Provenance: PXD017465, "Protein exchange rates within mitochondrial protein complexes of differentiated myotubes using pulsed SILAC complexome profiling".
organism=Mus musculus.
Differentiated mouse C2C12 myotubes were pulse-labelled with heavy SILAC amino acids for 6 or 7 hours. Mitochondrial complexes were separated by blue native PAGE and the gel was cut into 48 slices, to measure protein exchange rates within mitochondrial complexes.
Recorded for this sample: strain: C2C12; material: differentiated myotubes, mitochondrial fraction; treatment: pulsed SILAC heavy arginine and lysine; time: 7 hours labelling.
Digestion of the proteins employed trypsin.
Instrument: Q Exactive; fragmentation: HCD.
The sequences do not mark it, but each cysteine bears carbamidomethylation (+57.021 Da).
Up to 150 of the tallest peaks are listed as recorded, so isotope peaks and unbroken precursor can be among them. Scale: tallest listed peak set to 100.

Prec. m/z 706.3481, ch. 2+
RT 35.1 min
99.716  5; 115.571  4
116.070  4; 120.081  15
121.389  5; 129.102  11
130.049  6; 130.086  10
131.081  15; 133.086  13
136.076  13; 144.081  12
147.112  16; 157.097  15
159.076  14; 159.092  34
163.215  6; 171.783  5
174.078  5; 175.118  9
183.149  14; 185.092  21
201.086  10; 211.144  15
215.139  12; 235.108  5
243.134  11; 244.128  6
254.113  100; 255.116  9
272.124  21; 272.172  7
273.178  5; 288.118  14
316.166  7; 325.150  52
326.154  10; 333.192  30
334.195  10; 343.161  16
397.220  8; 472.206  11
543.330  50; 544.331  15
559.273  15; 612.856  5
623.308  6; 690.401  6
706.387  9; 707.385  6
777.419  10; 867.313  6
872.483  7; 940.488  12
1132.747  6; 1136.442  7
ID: (fo)-GVSAEYSFPLWK (prob. 85%); alternatively other (prob. 15%)
Modified residues: formylation on the N-terminus
Chemical formula: C68H94N14O19
Precursor mass error: -0.2 ppm
Bond coverage: 9 of 11
Protein: Sorting and assembly machinery component 50 homolog (Samm50, Q8BGH2)
Position in protein: 210-221
Species: Mus musculus
Precursor neutral mass: 1410.682 Da
Residues whose order the peaks leave open: G1-V2, P9-L10
Fragment matches: b3-H2O at 254.113, b4-H2O at 325.150, y4 at 543.330, W immonium at 159.092, y2 at 333.192, b3 at 272.124, b2 at 185.092, b4 at 343.161, y1 at 147.112, int PL at 211.144, a2 at 157.097, y4 isotope at 544.331, int SA-CO at 131.081, F immonium at 120.081, int SAE at 288.118, int PL-CO at 183.149, int SA at 159.076, Y immonium at 136.076, y7 at 940.488, b5 at 472.206, y1-H2O at 129.102, y2 isotope at 334.195, y1-NH3 at 130.086, b4-H2O isotope at 326.154, y6 at 777.419, int AE at 201.086, b3-H2O isotope at 255.116, int PLW at 397.220, y2-NH3 at 316.166, y5 at 690.401, a3 at 244.128, int SF at 235.108